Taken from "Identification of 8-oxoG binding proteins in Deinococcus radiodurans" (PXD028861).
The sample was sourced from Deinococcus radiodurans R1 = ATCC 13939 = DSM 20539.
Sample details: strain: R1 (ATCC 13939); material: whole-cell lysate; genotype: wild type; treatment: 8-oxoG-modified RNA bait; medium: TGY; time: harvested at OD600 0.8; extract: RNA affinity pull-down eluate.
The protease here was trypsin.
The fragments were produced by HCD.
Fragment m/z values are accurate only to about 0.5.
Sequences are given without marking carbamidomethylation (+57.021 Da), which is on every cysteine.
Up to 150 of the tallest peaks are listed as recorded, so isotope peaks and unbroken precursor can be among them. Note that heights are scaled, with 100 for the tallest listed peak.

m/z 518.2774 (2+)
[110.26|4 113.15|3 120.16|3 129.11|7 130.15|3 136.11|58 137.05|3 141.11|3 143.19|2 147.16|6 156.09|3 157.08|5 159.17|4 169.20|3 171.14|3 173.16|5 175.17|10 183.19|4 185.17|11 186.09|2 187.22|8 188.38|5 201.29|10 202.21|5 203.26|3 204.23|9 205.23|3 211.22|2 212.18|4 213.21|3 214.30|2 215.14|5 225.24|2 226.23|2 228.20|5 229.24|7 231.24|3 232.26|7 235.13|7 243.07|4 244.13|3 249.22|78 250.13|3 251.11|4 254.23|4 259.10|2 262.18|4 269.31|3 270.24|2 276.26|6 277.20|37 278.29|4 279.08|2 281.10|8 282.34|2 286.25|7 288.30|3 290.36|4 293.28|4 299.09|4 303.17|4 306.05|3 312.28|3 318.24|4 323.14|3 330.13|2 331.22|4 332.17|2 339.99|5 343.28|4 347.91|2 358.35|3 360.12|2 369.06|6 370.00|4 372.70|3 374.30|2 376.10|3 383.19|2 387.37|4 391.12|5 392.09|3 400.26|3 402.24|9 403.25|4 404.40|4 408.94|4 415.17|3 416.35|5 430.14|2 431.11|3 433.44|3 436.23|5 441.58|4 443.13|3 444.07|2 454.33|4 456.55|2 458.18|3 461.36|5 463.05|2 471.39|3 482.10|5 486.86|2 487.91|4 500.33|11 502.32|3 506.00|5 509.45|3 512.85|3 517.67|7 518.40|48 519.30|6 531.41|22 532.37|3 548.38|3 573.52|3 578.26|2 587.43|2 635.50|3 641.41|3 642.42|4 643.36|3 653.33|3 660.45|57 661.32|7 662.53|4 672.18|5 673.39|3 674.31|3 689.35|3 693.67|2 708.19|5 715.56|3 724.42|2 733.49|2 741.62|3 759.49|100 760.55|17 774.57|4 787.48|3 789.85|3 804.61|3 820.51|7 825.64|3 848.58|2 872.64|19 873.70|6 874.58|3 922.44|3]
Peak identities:
- y1 +R, 175.17
- y2 +Q, 303.17
- y3 +V, 402.24
- y4 +E, 531.41
- y5 +E, 660.45
- y6 +V, 759.49
- y7 +L, 872.64
- b2 +YL, 277.20
- b6, 733.49
- y5-18, 642.42
- a2, 249.22
- y4 isotope, 532.37
- y5 isotope, 661.32
- y6 isotope, 760.55
- y7 isotope, 873.70
Top candidate: YLVEEVQR
Reliability: near certain
Mods: none; Elemental formula: C46H74N12O15; Calculated mass: 1034.5397 Da; Precursor error: +0.6 ppm; Intensity explained: 38%; Backbone bonds with an ion: 7 of 7; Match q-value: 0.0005; Order not shown by the fragments: none